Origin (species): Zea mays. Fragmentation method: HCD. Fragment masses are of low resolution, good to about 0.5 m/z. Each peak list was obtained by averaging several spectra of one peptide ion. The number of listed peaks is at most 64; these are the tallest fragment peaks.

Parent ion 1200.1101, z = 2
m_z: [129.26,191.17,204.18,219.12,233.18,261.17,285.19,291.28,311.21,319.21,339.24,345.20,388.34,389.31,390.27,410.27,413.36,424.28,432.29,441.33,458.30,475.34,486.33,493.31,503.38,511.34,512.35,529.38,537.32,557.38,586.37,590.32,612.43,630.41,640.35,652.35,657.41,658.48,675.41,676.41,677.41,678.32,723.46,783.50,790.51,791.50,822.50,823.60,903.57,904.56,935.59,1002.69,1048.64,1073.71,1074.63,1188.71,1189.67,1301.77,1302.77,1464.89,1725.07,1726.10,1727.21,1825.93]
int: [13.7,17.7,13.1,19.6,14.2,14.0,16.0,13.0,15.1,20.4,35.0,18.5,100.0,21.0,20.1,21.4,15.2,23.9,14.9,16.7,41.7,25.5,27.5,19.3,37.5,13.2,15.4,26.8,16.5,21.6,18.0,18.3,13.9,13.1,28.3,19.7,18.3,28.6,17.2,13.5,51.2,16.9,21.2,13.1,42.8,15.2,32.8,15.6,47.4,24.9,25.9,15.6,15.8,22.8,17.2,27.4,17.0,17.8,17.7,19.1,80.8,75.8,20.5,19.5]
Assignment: AFGNLATPYYIDAVLLSSDPSGK
Reliability: fairly high, 95%
Other candidates: AFGNLATPYYIDAVLLSDSPSGK - very low, 5%
Elemental formula: C110H167N25O35; Monoisotopic mass: 2398.2056 Da; Matched intensity: 63%; Cleavages seen: 16 of 22; Residues whose order the peaks leave open: A1-F2, G3-N4, L5-A6, P8-Y9, S18-D19, G22-K23
Peak identities for the first candidate: y4+ 388.34, y16+ 1725.07, y16+ iso1 1726.10, y7+ 677.41, y9+ 903.57, y8+ 790.51, y5+ or b5+ 503.38, b7-NH3+ 658.48, b5-NH3+ or y5-NH3+ 486.33, y12+ 1188.71, b9+ 935.59, a5+ 475.34, y9+ iso1 904.56, y11+ 1073.71, b6-NH3+ 557.38, y4+ iso1 389.31, b4+ 390.27, b2+ 219.12, y17+ 1825.93, y14+ 1464.89, b7-H2O+ 657.41, y6+ 590.32, y13+ 1301.77, a2+ 191.17, y13+ iso1 1302.77, b7+ 675.41, y11+ iso1 1074.63, y12+ iso1 1189.67, y7+ iso1 678.32, y11++ 537.32, y10+ 1002.69, y8+ iso1 791.50, y1-H2O+ 129.26, y2+ 204.18, y3+ 291.28